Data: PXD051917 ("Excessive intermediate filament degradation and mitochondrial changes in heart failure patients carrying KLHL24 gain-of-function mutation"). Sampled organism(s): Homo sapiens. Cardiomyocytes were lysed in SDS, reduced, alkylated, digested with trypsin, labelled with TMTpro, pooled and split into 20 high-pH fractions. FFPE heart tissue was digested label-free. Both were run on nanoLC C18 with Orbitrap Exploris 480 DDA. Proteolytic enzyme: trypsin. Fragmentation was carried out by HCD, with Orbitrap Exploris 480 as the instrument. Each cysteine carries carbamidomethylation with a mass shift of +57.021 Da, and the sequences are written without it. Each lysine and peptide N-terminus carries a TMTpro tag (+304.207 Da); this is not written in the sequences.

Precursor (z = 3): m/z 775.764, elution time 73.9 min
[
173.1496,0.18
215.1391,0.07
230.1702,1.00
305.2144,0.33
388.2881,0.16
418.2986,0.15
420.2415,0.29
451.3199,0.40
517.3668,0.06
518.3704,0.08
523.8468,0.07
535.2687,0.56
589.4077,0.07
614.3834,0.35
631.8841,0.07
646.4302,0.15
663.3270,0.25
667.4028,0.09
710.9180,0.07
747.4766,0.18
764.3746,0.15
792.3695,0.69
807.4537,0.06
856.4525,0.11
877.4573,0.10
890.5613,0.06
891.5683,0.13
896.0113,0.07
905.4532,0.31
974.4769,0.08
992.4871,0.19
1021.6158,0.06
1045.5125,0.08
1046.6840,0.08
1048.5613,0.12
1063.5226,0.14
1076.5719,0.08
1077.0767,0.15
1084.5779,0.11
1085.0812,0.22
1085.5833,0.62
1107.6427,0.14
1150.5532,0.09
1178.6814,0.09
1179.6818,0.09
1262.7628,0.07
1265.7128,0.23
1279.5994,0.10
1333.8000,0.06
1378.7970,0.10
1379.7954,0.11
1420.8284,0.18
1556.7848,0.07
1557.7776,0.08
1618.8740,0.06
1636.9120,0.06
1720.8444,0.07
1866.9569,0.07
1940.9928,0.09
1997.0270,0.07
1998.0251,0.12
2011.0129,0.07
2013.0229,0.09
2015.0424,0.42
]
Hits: {"DDQEISASEKYK": "99%"}
Chemical formula: C83[13C]21H168N18[15N]6O34
Bonds covered: 11 of 11
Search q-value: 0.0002
Protein's organism: Homo sapiens
Observed mass: 2324.270 Da
Residues whose order the peaks leave open: none
Fragment annotation: tag ion = 305.21, b1 = 420.24, y1 = 451.32, y3++ = 523.85, b2 = 535.27, y2 = 614.38, y5++ = 631.88, b3 = 663.33, y6++ = 667.40, y7++ = 710.92, a4 = 764.37, b4 = 792.37, b10++ = 856.45, a5 = 877.46, y10++ = 896.01, b5 = 905.45, b6-H2O = 974.48, b6 = 992.49, b7-H2O = 1045.51, y3 = 1046.68, b7 = 1063.52, b8 = 1150.55, y5 = 1262.76, b9 = 1279.60, y6 = 1333.80, y7 = 1420.83